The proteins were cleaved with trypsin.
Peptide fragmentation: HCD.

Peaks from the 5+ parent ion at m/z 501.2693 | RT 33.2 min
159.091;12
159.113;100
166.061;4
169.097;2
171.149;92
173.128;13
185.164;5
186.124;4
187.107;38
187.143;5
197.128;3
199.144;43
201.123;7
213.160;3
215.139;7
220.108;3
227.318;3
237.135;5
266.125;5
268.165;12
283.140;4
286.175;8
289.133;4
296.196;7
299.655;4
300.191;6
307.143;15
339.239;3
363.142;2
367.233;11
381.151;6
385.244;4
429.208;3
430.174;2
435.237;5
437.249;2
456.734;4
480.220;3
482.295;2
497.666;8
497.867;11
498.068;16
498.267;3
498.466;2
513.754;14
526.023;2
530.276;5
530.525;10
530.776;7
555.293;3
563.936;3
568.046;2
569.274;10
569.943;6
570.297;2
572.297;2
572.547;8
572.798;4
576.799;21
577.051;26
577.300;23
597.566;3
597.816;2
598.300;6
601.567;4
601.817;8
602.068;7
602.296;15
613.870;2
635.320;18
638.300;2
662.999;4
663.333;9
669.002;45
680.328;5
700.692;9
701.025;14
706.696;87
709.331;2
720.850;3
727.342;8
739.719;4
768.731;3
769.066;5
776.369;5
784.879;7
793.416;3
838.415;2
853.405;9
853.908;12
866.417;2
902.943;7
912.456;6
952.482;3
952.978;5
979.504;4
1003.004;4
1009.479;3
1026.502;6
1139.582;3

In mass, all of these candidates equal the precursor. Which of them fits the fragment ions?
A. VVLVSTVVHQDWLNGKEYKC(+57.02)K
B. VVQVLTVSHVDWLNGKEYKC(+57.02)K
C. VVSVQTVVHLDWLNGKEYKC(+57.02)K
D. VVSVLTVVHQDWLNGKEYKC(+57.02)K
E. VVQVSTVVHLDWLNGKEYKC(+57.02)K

The answer is VVSVLTVVHQDWLNGKEYKC(+57.02)K, option D.

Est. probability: 0.99
Peak annotations:
ion	m/z
y2	307.143
y3	435.237
y4	598.300
y4++	299.655
y5	727.342
y7	912.456
y7++	456.734
y8	1026.502
y8++	513.754
y9	1139.582
y9++	570.297
y10++	663.333
y11++	720.850
y12++	784.879
y13++	853.405
y13+++	569.274
y14++	902.943
y14+++	602.296
y15++	952.482
y15+++	635.320
y16++	1003.004
y16+++	669.002
y17+++	706.696
y18+++	739.719
y19+++	768.731
b2	199.144
b3	286.175
b4	385.244
y2-H2O	289.133
y5-H2O	709.331
y6-NH3	838.415
y8-NH3	1009.479
y12-NH3++	776.369
b3-H2O	268.165
b4-H2O	367.233
a2	171.149
parent-H2O^5	497.666
parent-NH3^5	497.867
int(VS-CO)	159.113
int(VS-H2O)	169.097
int(TV-CO)	173.128
int(VL-CO)	185.164
int(GK)	186.124
int(VS)	187.107
int(LT-CO)	187.143
int(LT-H2O)	197.128
int(TV)	201.123
int(VL)	213.160
int(LT)	215.139
int(VH)	237.135
int(HQ)	266.125
int(SVL)	300.191
int(HQD)	381.151
int(NGKE)	429.208
int(QDW)	430.174
int(TVVH)	437.249
int(VHQD)	480.220
imm W	159.091
parent-NH3^5 M+1	498.068
parent-NH3^5 M+2	498.267
parent-NH3^5 M+3	498.466
y19+++ M+1	769.066
y13++ M+1	853.908
y15++ M+1	952.978